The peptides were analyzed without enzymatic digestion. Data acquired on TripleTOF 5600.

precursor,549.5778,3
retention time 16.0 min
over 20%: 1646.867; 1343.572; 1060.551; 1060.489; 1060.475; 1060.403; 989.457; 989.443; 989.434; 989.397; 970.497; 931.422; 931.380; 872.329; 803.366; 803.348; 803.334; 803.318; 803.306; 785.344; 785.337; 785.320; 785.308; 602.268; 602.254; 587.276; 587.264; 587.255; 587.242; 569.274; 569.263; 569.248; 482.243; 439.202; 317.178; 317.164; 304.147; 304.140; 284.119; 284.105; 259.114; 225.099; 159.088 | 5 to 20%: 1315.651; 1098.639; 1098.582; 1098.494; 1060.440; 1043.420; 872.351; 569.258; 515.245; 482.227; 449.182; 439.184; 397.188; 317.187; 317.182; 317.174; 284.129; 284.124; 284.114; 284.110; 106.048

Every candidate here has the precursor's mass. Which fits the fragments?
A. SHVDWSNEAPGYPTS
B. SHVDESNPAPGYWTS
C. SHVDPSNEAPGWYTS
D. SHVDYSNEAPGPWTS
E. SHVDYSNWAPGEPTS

Candidate E.

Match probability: 0.99
Marked peaks: [(106.048, "y1"), (159.088, "Imm-W"), (225.099, "b2"), (284.124, "PGE internal"), (304.147, "y3"), (439.202, "b4"), (482.227, "PGEPT internal"), (569.258, "y6-H2O"), (587.264, "y6"), (602.254, "b5"), (785.320, "b7-H2O"), (803.334, "b7"), (989.397, "b8"), (1043.420, "b9-NH3"), (1060.440, "b9"), (1343.572, "b12")]